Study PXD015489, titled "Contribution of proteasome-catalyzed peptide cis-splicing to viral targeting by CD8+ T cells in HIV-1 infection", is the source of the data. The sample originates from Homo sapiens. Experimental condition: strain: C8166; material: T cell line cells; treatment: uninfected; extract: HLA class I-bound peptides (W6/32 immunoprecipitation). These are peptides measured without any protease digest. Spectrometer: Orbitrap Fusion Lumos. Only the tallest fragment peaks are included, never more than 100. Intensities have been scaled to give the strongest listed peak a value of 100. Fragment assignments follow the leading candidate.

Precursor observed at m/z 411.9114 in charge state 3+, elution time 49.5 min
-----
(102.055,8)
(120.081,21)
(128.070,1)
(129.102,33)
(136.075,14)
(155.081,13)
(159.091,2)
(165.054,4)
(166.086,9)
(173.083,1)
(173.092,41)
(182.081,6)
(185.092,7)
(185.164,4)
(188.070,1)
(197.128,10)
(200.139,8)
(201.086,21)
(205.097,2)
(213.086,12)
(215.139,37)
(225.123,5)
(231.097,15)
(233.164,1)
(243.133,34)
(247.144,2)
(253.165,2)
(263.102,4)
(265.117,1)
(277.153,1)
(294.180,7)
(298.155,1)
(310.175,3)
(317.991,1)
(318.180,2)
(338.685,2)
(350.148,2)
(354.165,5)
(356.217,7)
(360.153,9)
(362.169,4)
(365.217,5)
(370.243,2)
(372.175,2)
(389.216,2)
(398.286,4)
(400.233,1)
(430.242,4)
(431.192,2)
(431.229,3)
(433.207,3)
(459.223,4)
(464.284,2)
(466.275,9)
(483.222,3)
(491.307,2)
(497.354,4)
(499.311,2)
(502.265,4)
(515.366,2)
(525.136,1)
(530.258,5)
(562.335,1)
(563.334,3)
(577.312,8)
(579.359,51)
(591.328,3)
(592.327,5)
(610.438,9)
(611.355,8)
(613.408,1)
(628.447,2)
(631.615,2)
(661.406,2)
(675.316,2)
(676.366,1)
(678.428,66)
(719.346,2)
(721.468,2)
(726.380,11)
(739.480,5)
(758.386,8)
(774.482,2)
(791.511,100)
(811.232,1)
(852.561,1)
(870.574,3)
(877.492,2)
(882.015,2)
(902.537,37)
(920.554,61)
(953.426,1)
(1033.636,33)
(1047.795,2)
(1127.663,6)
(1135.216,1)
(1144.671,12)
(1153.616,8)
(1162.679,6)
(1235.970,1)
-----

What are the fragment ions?
182.081 = y1 +Y | 310.175 = y2 +K | 466.275 = y3 +R | 579.359 = y4 +L | 678.428 = y5 +V | 791.511 = y6 +L | 920.554 = y7 +E | 1033.636 = y8 +L | 1162.679 = y9 +E | 201.086 = b2 +AE | 562.335 = y4-NH3 | 661.406 = y5-NH3 | 774.482 = y6-NH3 | 902.537 = y7-H2O | 1144.671 = y9-H2O | 173.092 = a2 | 215.139 = EL-CO internal | 225.123 = EL-H2O internal | 243.133 = EL internal | 354.165 = ELE-H2O internal | 356.217 = LEL internal | 372.175 = ELE internal | 398.286 = LRK internal | 497.354 = VLRK internal | 102.055 = immonium E | 136.075 = immonium Y

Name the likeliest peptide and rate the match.
  AELELVLRKY - 99%

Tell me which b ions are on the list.
b2.

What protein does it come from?
UV-stimulated scaffold protein A (UVSSA, Q2YD98), residues 369 to 378.